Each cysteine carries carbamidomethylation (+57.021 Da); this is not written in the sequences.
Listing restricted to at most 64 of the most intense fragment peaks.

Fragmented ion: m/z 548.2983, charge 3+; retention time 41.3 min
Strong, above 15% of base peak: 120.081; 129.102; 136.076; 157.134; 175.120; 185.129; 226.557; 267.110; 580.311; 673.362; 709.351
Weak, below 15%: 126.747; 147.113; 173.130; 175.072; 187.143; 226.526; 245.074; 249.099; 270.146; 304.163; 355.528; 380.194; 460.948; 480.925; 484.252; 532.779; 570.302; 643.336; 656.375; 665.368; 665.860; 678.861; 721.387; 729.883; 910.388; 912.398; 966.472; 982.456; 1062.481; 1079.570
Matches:
* AIEHLLEKEYIER (confidence 99%)
Modified residues: none; Molecular formula: C74H119N19O23; Backbone bonds with an ion: 7 of 12; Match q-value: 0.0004
Peak identities:
136.08  immonium Y
157.13  a2
175.12  y1
185.13  b2
304.16  y2
380.19  internal IEH
580.31  y4
665.37  y10++
709.35  y5
729.88  y11++
1079.57  y8

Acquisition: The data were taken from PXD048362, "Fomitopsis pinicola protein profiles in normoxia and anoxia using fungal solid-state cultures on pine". Species of origin: Fomitopsis pinicola. Peptides were produced with trypsin as the protease. The instrument in this experiment was Orbitrap Exploris 480.